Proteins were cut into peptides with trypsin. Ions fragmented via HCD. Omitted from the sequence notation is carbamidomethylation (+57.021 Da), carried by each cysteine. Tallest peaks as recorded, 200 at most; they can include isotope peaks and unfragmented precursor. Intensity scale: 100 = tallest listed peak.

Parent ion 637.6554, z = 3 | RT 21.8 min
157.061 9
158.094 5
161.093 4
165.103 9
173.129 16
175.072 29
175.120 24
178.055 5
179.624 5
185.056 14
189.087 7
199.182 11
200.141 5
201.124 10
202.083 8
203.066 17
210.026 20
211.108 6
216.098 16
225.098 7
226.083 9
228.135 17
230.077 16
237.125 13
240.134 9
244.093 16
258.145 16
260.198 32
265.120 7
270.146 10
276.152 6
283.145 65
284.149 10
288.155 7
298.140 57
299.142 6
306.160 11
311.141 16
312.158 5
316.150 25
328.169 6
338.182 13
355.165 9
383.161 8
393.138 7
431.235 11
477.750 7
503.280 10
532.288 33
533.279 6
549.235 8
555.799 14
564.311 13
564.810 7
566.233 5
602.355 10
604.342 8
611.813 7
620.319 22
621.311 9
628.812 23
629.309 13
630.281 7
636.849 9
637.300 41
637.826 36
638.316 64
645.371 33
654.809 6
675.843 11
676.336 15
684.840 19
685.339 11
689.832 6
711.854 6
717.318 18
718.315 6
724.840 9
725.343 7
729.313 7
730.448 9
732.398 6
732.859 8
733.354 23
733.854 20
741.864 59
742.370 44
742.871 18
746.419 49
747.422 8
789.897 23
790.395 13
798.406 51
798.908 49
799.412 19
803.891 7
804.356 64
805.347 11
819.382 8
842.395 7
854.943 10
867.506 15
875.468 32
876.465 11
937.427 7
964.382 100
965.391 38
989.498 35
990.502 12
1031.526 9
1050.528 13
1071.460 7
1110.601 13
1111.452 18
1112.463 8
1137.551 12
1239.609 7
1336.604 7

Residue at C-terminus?
It is lysine (K).

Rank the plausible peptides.
  DSLLNEENEHKVNELK, probability 0.99

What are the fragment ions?
a2: 175.072
b2-H2O: 185.056
b2: 203.066
y2: 260.198
a3: 288.155
b3-H2O: 298.140
b3-H2O M+1: 299.142
b3: 316.150
y4: 503.280
y9++: 555.799
y5: 602.355
y10-NH3++: 611.813
y10++: 620.319
y11-H2O++: 675.843
y11-NH3++: 676.336
y11++: 684.840
y11++ M+1: 685.339
y6: 730.448
y12-H2O++: 732.859
y12-NH3++: 733.354
y12-NH3++ M+1: 733.854
y12++: 741.864
y12++ M+1: 742.370
y12++ M+2: 742.871
y13-NH3++: 789.897
y13-NH3++ M+1: 790.395
y13++: 798.406
y13++ M+1: 798.908
y13++ M+2: 799.412
y14++: 854.943
y7: 867.506
y9: 1110.601

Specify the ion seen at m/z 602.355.
The peak at m/z 602.355 is the ion y5, which here means the last 5 residues (VNELK), charge 1+.

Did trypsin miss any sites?
The count is 1, after K11.

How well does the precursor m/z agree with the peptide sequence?
The computed m/z is 637.6533; the error is therefore +3.3 ppm.